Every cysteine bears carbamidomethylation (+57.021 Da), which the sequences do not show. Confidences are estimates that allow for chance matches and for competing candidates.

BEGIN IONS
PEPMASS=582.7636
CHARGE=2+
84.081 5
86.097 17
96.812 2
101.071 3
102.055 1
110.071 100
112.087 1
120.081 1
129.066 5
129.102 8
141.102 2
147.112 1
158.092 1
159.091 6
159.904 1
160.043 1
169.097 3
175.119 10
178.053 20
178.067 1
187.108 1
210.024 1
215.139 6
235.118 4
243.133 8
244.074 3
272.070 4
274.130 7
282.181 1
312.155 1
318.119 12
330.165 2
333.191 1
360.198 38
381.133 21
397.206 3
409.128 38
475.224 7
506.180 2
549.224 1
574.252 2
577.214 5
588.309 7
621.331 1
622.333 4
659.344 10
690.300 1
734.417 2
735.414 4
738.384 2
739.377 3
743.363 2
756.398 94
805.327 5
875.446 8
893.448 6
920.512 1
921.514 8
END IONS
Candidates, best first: {"(pyro)-QCHPALDGQR": "confident, 99%"}
Mods: cyclisation to pyroglutamate on the N-terminus
Calculated mass: 1163.5142 Da
Intensity explained: 78%
Bonds covered: 7 of 9
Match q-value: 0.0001
Protein: Insulin-like growth factor-binding protein 4 (IGFBP4, P22692)
Position in protein: 214-223
Annotation: 86.097 = imm L/I | 101.071 = imm Q | 110.071 = imm H | 112.087 = imm R-NH3 | 141.102 = int PA-CO | 158.092 = y1-NH3 | 169.097 = int PA | 175.119 = y1 | 235.118 = int HP | 244.074 = a2 | 272.070 = b2 | 282.181 = int PAL | 360.198 = y3 | 381.133 = a3 | 397.206 = int PALD | 409.128 = b3 | 475.224 = y4 | 506.180 = b4 | 549.224 = a5 | 574.252 = precursor-NH3(2+) | 577.214 = b5 | 588.309 = y5 | 659.344 = y6 | 690.300 = b6 | 738.384 = y7-H2O | 739.377 = y7-NH3 | 756.398 = y7 | 805.327 = b7 | 875.446 = y8-H2O | 893.448 = y8

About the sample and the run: The sample was sourced from Homo sapiens. Experimental condition: material: cerebrospinal fluid. The proteins had been digested by trypsin. The peptides were measured on Q Exactive. These are deconvoluted peaks, so an ion of higher charge, the precursor included, can appear at its 1+ m/z.